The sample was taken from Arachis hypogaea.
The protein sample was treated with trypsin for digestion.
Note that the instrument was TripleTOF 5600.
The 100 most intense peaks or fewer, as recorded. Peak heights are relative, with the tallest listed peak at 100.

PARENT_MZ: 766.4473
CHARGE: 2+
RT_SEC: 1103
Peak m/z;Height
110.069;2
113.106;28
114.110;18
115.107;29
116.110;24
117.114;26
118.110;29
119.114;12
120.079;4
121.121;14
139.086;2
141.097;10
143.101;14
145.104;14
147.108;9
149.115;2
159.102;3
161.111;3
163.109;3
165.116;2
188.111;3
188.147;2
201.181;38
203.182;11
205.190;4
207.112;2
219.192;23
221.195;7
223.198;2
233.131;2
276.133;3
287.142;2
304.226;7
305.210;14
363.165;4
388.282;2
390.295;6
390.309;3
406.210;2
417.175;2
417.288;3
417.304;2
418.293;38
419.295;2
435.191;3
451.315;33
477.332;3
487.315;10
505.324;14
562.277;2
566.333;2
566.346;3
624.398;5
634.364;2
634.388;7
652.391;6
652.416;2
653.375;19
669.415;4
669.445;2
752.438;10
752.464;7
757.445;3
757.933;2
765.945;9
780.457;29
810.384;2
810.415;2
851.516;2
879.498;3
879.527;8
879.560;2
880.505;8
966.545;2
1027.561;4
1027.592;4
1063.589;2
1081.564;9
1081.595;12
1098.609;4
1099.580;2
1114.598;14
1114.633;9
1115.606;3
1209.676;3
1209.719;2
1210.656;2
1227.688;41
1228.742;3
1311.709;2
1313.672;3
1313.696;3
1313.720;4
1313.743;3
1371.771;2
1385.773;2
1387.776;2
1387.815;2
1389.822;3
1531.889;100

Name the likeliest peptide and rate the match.
[iTRAQ8plex]-LSFQVSDK[iTRAQ8plex]
Match probability: 0.99

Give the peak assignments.
y1 +K[iTRAQ8plex] (451.315); y2 +D (566.346); y3 +S (653.375); y4 +V (752.438); y5 +Q (880.505); y6 +F (1027.561); y7 +S (1114.598); b1 +[iTRAQ8plex]-L (418.293); b2 +S (505.324); b3 +F (652.391); b4 +Q (780.457); b5 +V (879.527); b6 +S (966.545); b7 +D (1081.595); b2-H2O (487.315); b3-H2O (634.388); b7-H2O (1063.589); a1 (390.295); a2 (477.332); a3 (624.398); precursor-H2O^2 (757.445); precursor-NH3^2 (757.933); precursor (1531.889); int. SFQ (363.165); intact tag (305.210); reporter ion (113.106); reporter ion (114.110); reporter ion (115.107); reporter ion (116.110); reporter ion (117.114); reporter ion (118.110); reporter ion (119.114); reporter ion (121.121); b1 M+1 (419.295); y7 M+1 (1115.606)